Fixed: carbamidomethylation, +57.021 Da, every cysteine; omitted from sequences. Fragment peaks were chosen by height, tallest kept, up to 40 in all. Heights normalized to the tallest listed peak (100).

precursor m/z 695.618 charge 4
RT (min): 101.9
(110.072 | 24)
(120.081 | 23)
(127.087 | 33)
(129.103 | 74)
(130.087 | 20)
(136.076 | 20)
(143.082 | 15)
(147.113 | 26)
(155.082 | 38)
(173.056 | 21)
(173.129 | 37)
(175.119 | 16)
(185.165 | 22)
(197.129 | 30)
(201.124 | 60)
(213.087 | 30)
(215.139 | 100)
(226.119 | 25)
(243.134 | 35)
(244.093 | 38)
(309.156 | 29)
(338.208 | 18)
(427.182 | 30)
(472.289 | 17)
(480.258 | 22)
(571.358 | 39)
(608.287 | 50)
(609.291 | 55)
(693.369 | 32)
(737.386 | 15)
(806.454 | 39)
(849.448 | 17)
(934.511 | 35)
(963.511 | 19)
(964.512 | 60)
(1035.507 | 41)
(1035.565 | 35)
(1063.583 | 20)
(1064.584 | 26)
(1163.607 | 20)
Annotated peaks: y(1) = 175.119, y(4) = 472.289, y(5) = 571.358, y(7) = 849.448, y(9) = 1035.507, y(10) = 1163.607, y(13)(2+) = 737.386, b(2) = 201.124, b(13)-H2O(2+) = 693.369, a(2) = 173.129, int. PDVD = 427.182, imm H = 110.072, imm Y = 136.076
Peptide matches:
1. ISMPDVDLHLKGPNVKGEYDVTVPR	0.90
PTMs: none
Bonds covered: 8 of 24
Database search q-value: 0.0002
From protein: AHNAK nucleoprotein (Ahnak, E9Q616)
Position in protein: 817-841
Organism: Mus musculus
Neutral mass: 2778.443 Da
Probably mixed in: DGALTQLNVAFSR (2+), giving b(2) = 173.056, b(3) = 244.093, y(4) = 480.258, y(7) = 806.454, y(8) = 934.511, y(9) = 1035.565

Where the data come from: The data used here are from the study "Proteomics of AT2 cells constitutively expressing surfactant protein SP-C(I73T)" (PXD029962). Taxonomy: Mus musculus. Recorded for this sample: strain: C57BL/6J; material: isolated lung alveolar type 2 cells; genotype: Sftpc I73T knock-in with Emc3 deletion in AT2 cells (I73T/CreERT;Emc3 flox/flox). Digestion enzyme: trypsin. The instrument was Q Exactive HF, and the fragmentation method was HCD.